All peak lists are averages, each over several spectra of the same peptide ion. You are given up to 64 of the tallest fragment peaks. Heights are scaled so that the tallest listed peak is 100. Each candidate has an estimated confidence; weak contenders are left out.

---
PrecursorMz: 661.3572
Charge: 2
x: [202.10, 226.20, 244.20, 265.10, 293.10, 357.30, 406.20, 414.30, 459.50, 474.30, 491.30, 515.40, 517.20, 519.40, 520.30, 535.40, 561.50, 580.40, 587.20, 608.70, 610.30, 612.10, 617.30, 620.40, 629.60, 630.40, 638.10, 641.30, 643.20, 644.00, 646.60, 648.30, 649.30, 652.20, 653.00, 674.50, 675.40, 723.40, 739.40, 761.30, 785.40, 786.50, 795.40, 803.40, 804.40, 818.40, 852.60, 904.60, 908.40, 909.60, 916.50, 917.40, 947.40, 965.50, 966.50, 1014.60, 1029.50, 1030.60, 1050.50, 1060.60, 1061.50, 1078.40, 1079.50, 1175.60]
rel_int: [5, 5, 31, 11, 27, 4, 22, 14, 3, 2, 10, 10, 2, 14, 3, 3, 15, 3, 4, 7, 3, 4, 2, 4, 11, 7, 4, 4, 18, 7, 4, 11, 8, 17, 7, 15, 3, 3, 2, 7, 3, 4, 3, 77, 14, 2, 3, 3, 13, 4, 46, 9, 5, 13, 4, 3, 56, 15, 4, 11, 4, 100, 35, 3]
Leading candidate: YELIELM[Oxidation]GLPK (99%)
Chemical formula: C61H100N12O18S; Calculated monoisotopic mass: 1320.6999 Da; Intensity explained: 83%; Bonds covered: 9 of 10; Protein: DNA-directed RNA polymerase II subunit RPB11 (rpb11, P87123); Position in protein: 7-17; Taxon: Schizosaccharomyces pombe; Order taken from the database: Y1-E2
Fragment assignments:
226.20 → y2-H2O
244.20 → y2
265.10 → a2
293.10 → b2
357.30 → y3
406.20 → b3
414.30 → y4
491.30 → a4
515.40 → y9^2
519.40 → b4
520.30 → b4 13C
561.50 → y5
620.40 → a5
648.30 → b5
652.20 → parent-H2O^2
674.50 → y6
675.40 → y6 13C
761.30 → b6
785.40 → y7-H2O
786.50 → y7-NH3
803.40 → y7
804.40 → y7 13C
908.40 → b7
909.60 → b7 13C
916.50 → y8
917.40 → y8 13C
947.40 → b8-H2O
965.50 → b8
966.50 → b8 13C
1029.50 → y9
1030.60 → y9 13C
1050.50 → a9
1060.60 → b9-H2O
1061.50 → b9-H2O 13C
1078.40 → b9
1079.50 → b9 13C
1175.60 → b10

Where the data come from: organism=Schizosaccharomyces pombe. The method of fragmentation was CID. Low-resolution MS/MS; allow 0.5 m/z on fragment masses.